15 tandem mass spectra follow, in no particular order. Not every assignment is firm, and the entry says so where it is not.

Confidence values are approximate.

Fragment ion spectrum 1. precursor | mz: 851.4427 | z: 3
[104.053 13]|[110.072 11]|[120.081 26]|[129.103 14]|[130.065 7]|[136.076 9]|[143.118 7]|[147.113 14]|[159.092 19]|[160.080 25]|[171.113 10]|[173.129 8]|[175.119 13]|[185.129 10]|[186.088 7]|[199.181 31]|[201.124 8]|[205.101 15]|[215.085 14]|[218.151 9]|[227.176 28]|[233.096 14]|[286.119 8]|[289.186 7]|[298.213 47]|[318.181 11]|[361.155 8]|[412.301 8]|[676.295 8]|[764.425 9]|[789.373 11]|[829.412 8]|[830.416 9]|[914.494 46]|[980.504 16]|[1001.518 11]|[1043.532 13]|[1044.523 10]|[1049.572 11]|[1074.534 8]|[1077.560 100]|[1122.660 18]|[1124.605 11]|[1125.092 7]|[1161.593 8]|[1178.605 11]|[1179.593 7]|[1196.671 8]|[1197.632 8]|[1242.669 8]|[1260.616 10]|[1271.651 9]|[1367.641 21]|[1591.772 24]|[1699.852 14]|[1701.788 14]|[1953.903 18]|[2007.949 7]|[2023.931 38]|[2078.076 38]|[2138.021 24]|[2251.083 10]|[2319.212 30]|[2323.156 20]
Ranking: {"MTAGIAERPFWITPSESQFLAAK as its M+1 isotope": "near certain, 99%"}
Modified residues: none
Bonds covered: 14 of 22
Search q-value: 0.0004
Assignments: imm. M at 104.053 | imm. F at 120.081 | y1-18 at 129.103 | y1 at 147.113 | imm. W at 159.092 | y2-17 at 201.124 | a2 at 205.101 | b2-18 at 215.085 | y2 at 218.151 | b2 at 233.096 | b3-18 at 286.119 | y3 at 289.186 | b4 at 361.155 | internal PSESQF at 676.295 | y7 at 764.425 | b8 at 830.416 | y9 at 980.504 | b10 at 1074.534 | y10 at 1077.560 | y20^2 at 1124.605 | y11-17 at 1161.593 | y11 at 1178.605 | b11 at 1260.616 | y18 at 2078.076 | y21 at 2319.212

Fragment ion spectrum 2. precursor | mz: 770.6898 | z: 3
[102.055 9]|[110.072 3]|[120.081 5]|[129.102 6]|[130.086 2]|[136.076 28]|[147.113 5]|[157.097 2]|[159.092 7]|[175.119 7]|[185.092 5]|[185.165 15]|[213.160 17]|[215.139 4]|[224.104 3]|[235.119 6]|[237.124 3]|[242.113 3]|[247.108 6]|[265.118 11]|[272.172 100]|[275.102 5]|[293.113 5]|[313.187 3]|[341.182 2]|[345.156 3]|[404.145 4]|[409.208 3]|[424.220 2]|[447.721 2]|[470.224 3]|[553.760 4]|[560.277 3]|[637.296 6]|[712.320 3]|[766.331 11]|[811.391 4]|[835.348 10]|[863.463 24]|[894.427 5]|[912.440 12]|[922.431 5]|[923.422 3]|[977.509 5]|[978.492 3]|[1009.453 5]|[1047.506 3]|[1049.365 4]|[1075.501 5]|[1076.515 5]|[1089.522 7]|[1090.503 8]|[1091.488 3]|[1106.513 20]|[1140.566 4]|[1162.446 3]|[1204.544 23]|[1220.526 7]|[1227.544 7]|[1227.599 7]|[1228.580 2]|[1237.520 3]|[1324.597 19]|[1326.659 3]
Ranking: {"DPIDRDVTYEPSGVESYDPR": "near certain, 99%"}
Modified residues: none
Bonds covered: 11 of 19
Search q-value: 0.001
Termini: one end was not made by the enzyme
Assignments: imm. E at 102.055 | internal GV-28 at 129.102 | imm. Y at 136.076 | internal GV at 157.097 | y1 at 175.119 | a2 at 185.092 | internal PSG-18 at 224.104 | internal TY-28 at 237.124 | internal PSG at 242.113 | internal TY-18 at 247.108 | internal TY at 265.118 | y2 at 272.172 | internal YE-18 at 275.102 | internal YE at 293.113 | internal PSGV at 341.182 | b8-18^2 at 447.721 | internal PSGVE at 470.224 | y10^2 at 553.760 | y5 at 637.296 | b6 at 712.320 | y6 at 766.331 | b7 at 811.391 | b8-18 at 894.427 | b8 at 912.440 | y8 at 922.431 | y9 at 1009.453 | a9 at 1047.506 | b9 at 1075.501 | y10 at 1106.513 | b10 at 1204.544

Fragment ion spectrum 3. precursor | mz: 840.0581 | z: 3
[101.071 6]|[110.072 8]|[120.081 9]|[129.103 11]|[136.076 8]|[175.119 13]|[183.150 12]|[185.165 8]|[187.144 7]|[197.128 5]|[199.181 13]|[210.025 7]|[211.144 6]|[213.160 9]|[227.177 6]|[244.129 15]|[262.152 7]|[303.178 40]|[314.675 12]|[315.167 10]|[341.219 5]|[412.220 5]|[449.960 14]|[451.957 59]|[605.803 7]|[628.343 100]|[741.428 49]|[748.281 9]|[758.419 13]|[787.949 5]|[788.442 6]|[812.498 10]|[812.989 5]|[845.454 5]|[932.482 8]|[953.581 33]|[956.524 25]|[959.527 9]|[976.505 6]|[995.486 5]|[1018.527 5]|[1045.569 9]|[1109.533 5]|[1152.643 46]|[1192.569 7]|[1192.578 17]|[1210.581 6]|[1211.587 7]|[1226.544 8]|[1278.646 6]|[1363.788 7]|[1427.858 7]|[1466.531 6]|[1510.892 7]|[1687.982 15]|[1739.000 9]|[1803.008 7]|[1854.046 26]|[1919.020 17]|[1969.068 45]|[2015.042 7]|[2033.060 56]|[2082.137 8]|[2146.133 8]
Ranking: {"GAEM(+15.99)DDLGGESDDTGVLVIPLDQR": "very likely, 90%"}
Modified residues: oxidation on M4
Bonds covered: 7 of 23
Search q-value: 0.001
Termini: one end was not made by the enzyme
Assignments: a2 at 101.071 | y1 at 175.119 | y2 at 303.178 | y5^2 at 314.675 | y5 at 628.343 | y6 at 741.428 | b7 at 748.281 | y8 at 953.581 | b15 at 1466.531

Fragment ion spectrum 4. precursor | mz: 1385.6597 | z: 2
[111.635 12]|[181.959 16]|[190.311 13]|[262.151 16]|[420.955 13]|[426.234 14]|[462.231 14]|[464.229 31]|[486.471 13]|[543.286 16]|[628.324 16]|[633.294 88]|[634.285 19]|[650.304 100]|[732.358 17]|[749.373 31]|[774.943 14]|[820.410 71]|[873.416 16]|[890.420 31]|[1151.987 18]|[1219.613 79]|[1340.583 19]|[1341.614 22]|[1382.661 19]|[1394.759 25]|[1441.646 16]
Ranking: {"VEVGLWNDC(+57.02)VTNYGATGIAVWSMAR as its M+1 isotope": "very likely, 85%"}
Modified residues: carbamidomethylation on C9
Bonds covered: 6 of 24
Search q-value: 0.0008
Assignments: y4 at 464.229 | y5 at 650.304 | y6-17 at 732.358 | y6 at 749.373 | y7 at 820.410 | y12 at 1219.613 | y13 at 1382.661

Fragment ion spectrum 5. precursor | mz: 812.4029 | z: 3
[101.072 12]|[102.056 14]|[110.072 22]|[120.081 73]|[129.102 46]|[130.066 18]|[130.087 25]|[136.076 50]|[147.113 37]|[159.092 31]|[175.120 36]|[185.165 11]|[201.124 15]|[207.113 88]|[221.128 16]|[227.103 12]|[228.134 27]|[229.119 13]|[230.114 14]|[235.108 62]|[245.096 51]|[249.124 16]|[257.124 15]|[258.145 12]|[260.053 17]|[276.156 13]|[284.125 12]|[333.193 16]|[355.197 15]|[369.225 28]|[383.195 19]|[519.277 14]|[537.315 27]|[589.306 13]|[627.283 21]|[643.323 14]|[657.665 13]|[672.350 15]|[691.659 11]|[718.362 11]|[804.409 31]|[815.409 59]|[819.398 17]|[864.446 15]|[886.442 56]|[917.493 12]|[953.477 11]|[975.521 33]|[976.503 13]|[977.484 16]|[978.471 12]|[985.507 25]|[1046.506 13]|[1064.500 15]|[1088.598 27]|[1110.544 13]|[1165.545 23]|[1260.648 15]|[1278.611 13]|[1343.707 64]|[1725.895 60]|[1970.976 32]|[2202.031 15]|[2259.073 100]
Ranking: {"SFLDPM(+15.99)PEGVPLSELGLDKDEK as its M+3 isotope": "very likely, 85%"}
Modified residues: oxidation on M6
Bonds covered: 9 of 21
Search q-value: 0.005
Assignments: imm. E at 102.056 | imm. F at 120.081 | y1-18 at 129.102 | y2-17^2 at 130.066 | y1-17 at 130.087 | y1 at 147.113 | a2 at 207.113 | b2 at 235.108 | y2-18 at 258.145 | y2 at 276.156 | internal PEG at 284.125 | internal PEGV at 383.195 | y4 at 519.277 | internal PM(+15.99)PEGV at 627.283 | y12^2 at 672.350 | y7 at 804.409 | y8 at 917.493 | y18^2 at 985.507 | y12 at 1343.707 | y16 at 1725.895

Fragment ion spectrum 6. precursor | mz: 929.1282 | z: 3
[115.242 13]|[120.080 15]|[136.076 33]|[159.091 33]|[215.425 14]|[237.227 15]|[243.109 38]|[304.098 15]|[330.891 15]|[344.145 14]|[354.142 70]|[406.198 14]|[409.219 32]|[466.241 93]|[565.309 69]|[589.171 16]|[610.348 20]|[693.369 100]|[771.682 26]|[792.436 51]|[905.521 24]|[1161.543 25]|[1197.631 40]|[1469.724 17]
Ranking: {"AVSGPVVIAENMGGSAM(+15.99)YELVQVGSFR as its M+1 isotope": "toss-up, 50%", "AVSGPVVIAENM(+15.99)GGSAMYELVQVGSFR as its M+1 isotope": "long shot, 35%"}
Localization is not certain.
Assignments for the leading candidate: imm. F at 120.080 | imm. Y at 136.076 | internal YEL at 406.198 | y3 at 409.219 | y4 at 466.241 | y5 at 565.309 | y6 at 693.369 | y7 at 792.436 | y8 at 905.521 | y10 at 1197.631

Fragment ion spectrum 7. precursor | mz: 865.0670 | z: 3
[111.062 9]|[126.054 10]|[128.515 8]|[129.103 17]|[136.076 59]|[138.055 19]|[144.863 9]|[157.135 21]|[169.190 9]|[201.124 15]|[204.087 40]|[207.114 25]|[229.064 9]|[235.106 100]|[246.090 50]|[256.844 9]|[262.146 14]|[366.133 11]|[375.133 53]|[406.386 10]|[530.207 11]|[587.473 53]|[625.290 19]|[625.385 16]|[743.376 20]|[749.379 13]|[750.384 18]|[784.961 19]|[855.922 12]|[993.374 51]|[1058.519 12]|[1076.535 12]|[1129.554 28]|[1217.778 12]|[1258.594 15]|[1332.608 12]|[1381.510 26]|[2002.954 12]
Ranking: {"MNELSATGTTDNVESGLEGHSTVSR as its M+1 isotope": "very likely, 90%"}
Modified residues: none
Bonds covered: 6 of 24
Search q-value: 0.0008
Assignments: b2-17 at 229.064 | b2 at 246.090 | y2 at 262.146 | b3 at 375.133 | y7 at 743.376 | y11 at 1129.554 | y12 at 1258.594

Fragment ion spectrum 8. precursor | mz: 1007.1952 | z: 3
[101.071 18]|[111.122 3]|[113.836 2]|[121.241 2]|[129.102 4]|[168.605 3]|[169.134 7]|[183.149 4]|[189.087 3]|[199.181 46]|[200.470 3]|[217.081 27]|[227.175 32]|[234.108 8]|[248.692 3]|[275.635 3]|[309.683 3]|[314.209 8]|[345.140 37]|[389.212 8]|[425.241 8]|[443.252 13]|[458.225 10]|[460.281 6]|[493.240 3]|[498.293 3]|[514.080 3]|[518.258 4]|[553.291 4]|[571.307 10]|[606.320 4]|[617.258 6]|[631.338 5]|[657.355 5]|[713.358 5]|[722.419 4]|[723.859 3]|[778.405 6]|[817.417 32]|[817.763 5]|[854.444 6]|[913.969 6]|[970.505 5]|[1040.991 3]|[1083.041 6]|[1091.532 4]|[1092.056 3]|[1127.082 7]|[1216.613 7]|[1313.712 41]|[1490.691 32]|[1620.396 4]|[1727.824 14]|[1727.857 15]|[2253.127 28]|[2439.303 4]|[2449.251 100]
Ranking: {"LISEQPVAQNLVGDNQPTK(+57.02)LGELEGNAK": "likely, 70%"}
Assignments: imm. Q at 101.071 | y1-18 at 129.102 | internal SE-28 at 189.087 | a2 at 199.181 | internal SE at 217.081 | b2 at 227.175 | b3 at 314.209 | internal SEQ at 345.140 | y4 at 389.212 | b4-18 at 425.241 | b4 at 443.252 | internal ISEQ at 458.225 | y5 at 518.258 | b5-18 at 553.291 | b5 at 571.307 | y6 at 631.338 | y12^2 at 657.355 | y14^2 at 778.405 | y8 at 817.417 | y17^2 at 913.969 | y18^2 at 970.505 | y20-17^2 at 1083.041 | y21^2 at 1127.082 | y23-17^2 at 1216.613 | y12 at 1313.712 | y16 at 1727.857 | y21 at 2253.127 | y23 at 2449.251

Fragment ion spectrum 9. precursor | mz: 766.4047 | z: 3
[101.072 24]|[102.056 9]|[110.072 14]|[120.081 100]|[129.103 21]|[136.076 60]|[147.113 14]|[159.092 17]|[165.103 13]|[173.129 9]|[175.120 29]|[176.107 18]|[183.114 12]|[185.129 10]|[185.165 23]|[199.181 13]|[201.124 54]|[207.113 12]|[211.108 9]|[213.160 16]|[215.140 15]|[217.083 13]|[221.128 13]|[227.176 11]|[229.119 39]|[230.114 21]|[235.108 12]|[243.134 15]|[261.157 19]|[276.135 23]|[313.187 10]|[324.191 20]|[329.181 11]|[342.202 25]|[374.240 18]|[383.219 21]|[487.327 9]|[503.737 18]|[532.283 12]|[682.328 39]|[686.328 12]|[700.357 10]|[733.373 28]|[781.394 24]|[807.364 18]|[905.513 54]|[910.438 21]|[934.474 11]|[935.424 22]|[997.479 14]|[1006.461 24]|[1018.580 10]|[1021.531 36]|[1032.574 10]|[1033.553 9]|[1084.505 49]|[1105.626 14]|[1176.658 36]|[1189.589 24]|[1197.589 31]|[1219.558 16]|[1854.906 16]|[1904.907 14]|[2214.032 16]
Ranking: {"EVLVTQVSEILSSEVSPDAHR as its M+2 isotope": "near certain, 99%"}
Modified residues: none
Bonds covered: 11 of 20
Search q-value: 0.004
Assignments: imm. Q at 101.072 | a1 at 102.056 | imm. H at 110.072 | y1 at 175.120 | a2 at 201.124 | b2-18 at 211.108 | b2 at 229.119 | b3-18 at 324.191 | internal VTQ at 329.181 | b3 at 342.202 | y3 at 383.219 | y6 at 682.328 | y7 at 781.394 | y8 at 910.438 | y9 at 997.479 | y10 at 1084.505 | y11 at 1197.589 | y17 at 1854.906

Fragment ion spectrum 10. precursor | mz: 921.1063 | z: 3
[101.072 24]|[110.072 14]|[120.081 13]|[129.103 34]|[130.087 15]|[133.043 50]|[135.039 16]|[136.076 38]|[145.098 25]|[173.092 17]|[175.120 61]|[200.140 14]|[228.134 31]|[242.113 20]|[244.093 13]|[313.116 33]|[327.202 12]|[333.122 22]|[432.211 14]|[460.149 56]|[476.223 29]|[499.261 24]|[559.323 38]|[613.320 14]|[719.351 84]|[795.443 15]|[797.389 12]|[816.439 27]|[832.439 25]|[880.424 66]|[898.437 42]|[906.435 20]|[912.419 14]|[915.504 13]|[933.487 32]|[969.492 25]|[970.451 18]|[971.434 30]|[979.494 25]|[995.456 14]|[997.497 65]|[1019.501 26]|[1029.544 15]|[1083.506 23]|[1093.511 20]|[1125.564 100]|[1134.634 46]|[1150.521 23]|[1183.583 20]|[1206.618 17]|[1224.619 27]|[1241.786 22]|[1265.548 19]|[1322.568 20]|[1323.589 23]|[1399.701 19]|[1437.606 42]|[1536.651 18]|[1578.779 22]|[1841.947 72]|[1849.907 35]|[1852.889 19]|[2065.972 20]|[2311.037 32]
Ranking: {"VRDAGPNSTVQVVDGN(+0.98)GC(+57.02)TLGSVWDR as its M+1 isotope": "very likely, 90%"}
Modified residues: deamidation on N16 and carbamidomethylation on C18
Bonds covered: 16 of 25
Assignments: imm. Q at 101.072 | b2-17^2 at 120.081 | imm. C(cam) at 133.043 | y1 at 175.120 | internal VQ-28 at 200.140 | internal VQ at 228.134 | internal DAG at 244.093 | internal VQV at 327.202 | y3 at 476.223 | b5 at 499.261 | y6 at 719.351 | b8 at 797.389 | y7 at 832.439 | b9-18 at 880.424 | b9 at 898.437 | y8 at 933.487 | b10-18 at 979.494 | b10 at 997.497 | y9 at 1093.511 | b11 at 1125.564 | y10 at 1150.521 | b12-18 at 1206.618 | b12 at 1224.619 | y11 at 1265.548 | y12 at 1322.568 | y13 at 1437.606 | y14 at 1536.651

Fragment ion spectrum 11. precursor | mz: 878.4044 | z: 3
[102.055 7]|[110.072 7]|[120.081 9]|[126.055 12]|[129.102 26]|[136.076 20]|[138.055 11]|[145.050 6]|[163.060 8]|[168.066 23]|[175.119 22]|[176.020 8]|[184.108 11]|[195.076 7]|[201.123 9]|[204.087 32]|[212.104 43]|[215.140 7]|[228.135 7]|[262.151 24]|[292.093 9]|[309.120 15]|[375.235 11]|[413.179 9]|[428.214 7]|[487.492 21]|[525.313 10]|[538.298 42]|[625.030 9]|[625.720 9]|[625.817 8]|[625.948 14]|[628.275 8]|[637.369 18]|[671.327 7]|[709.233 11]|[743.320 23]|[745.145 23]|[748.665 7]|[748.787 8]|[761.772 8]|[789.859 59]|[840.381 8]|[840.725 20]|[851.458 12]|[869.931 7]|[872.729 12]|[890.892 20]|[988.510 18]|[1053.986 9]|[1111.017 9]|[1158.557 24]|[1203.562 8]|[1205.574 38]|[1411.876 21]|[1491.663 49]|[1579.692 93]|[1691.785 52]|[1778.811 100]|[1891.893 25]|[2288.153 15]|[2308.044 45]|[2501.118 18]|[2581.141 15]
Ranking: {"NPNSNTNLSISGGGDGC(+57.02)HDVVYISR": "near certain, 99%"}
Modified residues: carbamidomethylation on C17
Bonds covered: 18 of 24
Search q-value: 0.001
Assignments: imm. H at 110.072 | imm. Y at 136.076 | y1 at 175.119 | a2 at 184.108 | b2-17 at 195.076 | internal LS at 201.123 | b2 at 212.104 | internal NL at 228.135 | y2 at 262.151 | b3-17 at 309.120 | y3 at 375.235 | b4 at 413.179 | y4 at 538.298 | b6 at 628.275 | y5 at 637.369 | y15^2 at 789.859 | y7 at 851.458 | parent-17^3 at 872.729 | y8 at 988.510 | y20^2 at 1053.986 | y21^2 at 1111.017 | y10 at 1205.574 | y14 at 1491.663 | y16 at 1691.785 | y17 at 1778.811 | y18 at 1891.893 | y22 at 2308.044 | y24-18 at 2501.118

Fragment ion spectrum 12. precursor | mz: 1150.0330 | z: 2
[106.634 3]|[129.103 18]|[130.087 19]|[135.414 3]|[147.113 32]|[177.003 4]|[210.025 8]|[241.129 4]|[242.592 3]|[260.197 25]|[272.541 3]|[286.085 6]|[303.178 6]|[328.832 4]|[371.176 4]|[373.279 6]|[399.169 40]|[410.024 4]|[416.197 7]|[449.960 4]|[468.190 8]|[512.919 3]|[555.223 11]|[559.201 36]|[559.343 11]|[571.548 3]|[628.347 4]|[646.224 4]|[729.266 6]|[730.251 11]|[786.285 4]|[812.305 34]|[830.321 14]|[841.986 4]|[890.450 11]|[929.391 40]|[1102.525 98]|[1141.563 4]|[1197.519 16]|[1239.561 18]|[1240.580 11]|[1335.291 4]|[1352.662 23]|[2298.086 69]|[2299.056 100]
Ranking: {"C(+39.99)AALC(+57.02)STTVLHPDSEDADLLK": "likely, 70%"}
Assignments: y1-18 at 129.103 | y1-17 at 130.087 | y1 at 147.113 | y2 at 260.197 | b3 at 286.085 | a4 at 371.176 | y3 at 373.279 | b4 at 399.169 | internal AALC(+57.02) at 416.197 | b5 at 559.201 | y5 at 559.343 | b6 at 646.224 | b7-18 at 729.266 | b8-18 at 830.321 | y8 at 890.450 | b9-18 at 929.391 | y10 at 1102.525 | b11 at 1197.519 | y12 at 1352.662 | parent at 2299.056

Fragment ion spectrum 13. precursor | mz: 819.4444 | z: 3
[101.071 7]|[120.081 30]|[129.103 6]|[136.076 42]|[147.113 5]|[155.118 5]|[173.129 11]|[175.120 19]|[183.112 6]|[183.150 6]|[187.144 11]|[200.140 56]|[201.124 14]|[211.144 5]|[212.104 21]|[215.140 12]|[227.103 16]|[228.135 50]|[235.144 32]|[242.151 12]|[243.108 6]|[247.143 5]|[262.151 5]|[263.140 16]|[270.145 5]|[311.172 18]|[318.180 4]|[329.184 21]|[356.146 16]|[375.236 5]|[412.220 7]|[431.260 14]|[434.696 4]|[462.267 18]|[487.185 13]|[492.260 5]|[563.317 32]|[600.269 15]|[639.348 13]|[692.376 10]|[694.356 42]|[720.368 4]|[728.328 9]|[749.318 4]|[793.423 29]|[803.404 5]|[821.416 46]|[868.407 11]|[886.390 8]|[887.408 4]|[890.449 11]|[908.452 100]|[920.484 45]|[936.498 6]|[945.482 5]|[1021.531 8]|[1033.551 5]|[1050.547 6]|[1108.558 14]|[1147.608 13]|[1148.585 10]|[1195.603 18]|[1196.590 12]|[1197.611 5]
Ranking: {"NITPNVTQLSIQNLVQ(+0.98)NFGNIK": "very likely, 85%"}
Modified residues: deamidation on Q16
Bonds covered: 9 of 21
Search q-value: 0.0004
Assignments: imm. Q at 101.071 | imm. F at 120.081 | y1-18 at 129.103 | y1 at 147.113 | a2 at 200.140 | b2 at 228.135 | b3-18 at 311.172 | b3 at 329.184 | internal TPNV at 412.220 | y4 at 431.260 | b6 at 639.348 | y6 at 692.376 | y7 at 821.416 | y8 at 920.484 | b10-18 at 1050.547 | y10 at 1147.608

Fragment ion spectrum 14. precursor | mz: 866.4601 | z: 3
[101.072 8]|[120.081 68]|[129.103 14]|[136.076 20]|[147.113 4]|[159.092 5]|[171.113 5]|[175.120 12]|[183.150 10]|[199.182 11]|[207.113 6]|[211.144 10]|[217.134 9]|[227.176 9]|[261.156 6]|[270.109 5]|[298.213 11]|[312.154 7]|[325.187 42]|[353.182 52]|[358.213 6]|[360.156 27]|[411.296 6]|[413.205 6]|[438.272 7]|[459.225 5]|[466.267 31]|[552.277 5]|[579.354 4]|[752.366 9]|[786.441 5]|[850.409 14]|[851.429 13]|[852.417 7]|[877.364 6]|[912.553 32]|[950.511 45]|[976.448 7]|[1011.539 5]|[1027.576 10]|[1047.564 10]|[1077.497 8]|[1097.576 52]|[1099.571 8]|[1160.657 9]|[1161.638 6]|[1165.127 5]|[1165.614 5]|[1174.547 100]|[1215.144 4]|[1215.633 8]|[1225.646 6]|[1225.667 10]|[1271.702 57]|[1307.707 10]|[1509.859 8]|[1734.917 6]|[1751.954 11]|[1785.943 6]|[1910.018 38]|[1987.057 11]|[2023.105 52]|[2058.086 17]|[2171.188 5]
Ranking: {"WLVTHDVVPLFIPTVDEEVEEK as its M+3 isotope": "very likely, 90%"}
Modified residues: none
Bonds covered: 10 of 21
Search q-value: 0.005
Assignments: imm. F at 120.081 | y1-18 at 129.103 | y1 at 147.113 | imm. W at 159.092 | internal PLF at 358.213 | internal PTVD at 413.205 | b6 at 752.366 | b7 at 851.429 | b8 at 950.511 | y8 at 976.448 | b9 at 1047.564 | y9 at 1077.497 | b10 at 1160.657 | y10 at 1174.547 | b21-18^2 at 1215.633 | b11 at 1307.707

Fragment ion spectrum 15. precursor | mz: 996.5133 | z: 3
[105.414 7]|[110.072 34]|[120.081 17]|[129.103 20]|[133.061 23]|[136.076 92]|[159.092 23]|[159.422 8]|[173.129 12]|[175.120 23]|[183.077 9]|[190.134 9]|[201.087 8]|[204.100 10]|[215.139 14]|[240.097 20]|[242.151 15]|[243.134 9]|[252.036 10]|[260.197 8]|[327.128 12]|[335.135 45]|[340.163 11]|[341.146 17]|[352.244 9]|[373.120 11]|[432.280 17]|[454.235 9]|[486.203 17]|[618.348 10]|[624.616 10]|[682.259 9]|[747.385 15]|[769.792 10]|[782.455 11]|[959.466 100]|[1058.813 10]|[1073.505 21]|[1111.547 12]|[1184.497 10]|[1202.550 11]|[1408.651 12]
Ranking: {"YGNAEEILSLAHFIILQNPDEADATIK as its M+2 isotope": "likely, 75%", "YGNAEEILSLAHFIILQ(+0.98)NPDEADATIK as its M+1 isotope": "long shot, 10%"}
Deamidation and a 13C precursor both add about 1 Da.
Assignments for the leading candidate: imm. H at 110.072 | imm. F at 120.081 | y1-18 at 129.103 | imm. Y at 136.076 | internal AE-18 at 183.077 | internal AE at 201.087 | internal TI at 215.139 | internal LQ at 242.151 | internal EI at 243.134 | y2 at 260.197 | internal NPD at 327.128 | b3 at 335.135 | internal QNP at 340.163 | y4 at 432.280 | y6 at 618.348 | y7 at 747.385 | y9 at 959.466 | y10 at 1073.505 | b20-17^2 at 1111.547

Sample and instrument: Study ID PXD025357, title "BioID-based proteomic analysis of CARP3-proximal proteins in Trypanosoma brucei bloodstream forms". Species of origin: Trypanosoma brucei. The peptides result from digestion with trypsin. MS/MS acquired on Q Exactive. The peak lists were processed by MaxQuant, which moves fragments of known charge to their 1+ m/z.